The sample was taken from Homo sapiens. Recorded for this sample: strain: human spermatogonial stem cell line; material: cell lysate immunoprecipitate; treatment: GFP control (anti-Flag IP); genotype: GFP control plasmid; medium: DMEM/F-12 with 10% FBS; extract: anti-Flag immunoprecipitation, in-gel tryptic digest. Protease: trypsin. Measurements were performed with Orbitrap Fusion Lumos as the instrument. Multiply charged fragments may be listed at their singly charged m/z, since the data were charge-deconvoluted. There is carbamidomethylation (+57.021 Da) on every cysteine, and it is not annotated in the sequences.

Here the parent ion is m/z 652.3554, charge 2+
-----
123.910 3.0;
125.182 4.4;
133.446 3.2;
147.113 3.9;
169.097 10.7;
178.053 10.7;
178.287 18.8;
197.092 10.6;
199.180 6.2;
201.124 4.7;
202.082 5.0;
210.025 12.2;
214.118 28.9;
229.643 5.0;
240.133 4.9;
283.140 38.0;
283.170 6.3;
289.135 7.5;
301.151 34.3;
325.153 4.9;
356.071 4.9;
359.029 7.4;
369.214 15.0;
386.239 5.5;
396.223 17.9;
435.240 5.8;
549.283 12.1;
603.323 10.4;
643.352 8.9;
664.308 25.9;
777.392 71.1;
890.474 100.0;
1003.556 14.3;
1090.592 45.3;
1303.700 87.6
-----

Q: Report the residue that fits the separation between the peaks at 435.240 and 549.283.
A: A gap of 114.043 fits asparagine (N), residue mass 114.043.

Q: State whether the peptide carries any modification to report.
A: No, none to report.

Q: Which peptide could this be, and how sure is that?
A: VNSIIIDNCKK
Confidence: 99%

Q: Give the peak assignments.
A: {"890.474": "y7", "1303.700": "p", "777.392": "y6", "1090.592": "y9", "283.140": "b3-H2O", "301.151": "b3", "214.118": "b2", "664.308": "y5", "396.223": "b4-H2O", "1003.556": "y8", "549.283": "y4", "197.092": "b2-NH3", "643.352": "p-H2O++", "289.135": "int. CK", "435.240": "y3", "202.082": "int. NS", "201.124": "int. SI", "147.113": "y1"}

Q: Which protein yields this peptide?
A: Adenylyl cyclase-associated protein 2 (CAP2, P40123), residues 370 to 380.